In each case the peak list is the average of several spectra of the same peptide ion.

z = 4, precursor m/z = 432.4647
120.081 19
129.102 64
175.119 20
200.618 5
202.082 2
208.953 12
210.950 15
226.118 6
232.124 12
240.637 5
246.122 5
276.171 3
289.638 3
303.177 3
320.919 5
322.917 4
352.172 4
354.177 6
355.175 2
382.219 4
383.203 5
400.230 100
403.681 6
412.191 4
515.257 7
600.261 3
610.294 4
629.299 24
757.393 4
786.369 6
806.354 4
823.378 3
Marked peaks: immonium F at 120.081, y1 at 175.119, y3++ at 200.618, internal-SGG at 202.082, b3-NH3 at 226.118, b5-NH3++ at 246.122, internal-FK at 276.171, b6-NH3++ at 289.638, y2 at 303.177, b4-NH3 at 354.177, b8++ at 355.175, y3-H2O at 382.219, y3-NH3 at 383.203, y3 at 400.230, b9-NH3++ at 403.681, b9++ at 412.191, y4 at 515.257, y11++ at 610.294, y5 at 629.299, y6 at 757.393, b9-NH3 at 806.354, b9 at 823.378
Proposed peptides:
1. KGGQHSGGNFKNDPQR, 99%
Mods: none
Elemental formula: C71H111N27O24
Theoretical neutral mass: 1725.8295 Da
Matched intensity: 65%
Bond coverage: 9 of 15

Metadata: The sample originates from Escherichia coli. Dissociation method: HCD.